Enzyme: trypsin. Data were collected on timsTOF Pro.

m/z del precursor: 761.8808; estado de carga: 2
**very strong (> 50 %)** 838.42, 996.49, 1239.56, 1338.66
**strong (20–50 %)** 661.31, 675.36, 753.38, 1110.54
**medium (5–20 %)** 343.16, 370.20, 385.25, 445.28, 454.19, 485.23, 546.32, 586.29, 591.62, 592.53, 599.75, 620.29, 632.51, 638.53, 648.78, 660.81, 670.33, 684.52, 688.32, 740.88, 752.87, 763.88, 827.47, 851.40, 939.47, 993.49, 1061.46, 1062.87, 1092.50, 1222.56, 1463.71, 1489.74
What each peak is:
ion	m/z
y4	445.28
y5 +T	546.32
y6 +E	675.36
y7 +Y	838.42
y8 +T	939.47
y9 +G	996.49
y10 +N	1110.54
y11 +E	1239.56
y11^2	620.29
y12 +V	1338.66
y10-H2O	1092.50
y11-NH3	1222.56
y12-H2O^2	660.81
y12-NH3^2	661.31
b10-NH3	1061.46
precursor-H2O^2	752.87
precursor-NH3^2	753.38
internal VEN	343.16
Best hit: AIVENGTYETINAK
Assignment confidence: 99%
PTMs: none
Calculated mass: 1521.7675 Da
Precursor mass error: -13.4 ppm
Explained intensity: 71%
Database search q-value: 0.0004
Observed mass: 1521.747 Da
Stretches of unproven order: A1-I2, I11-K14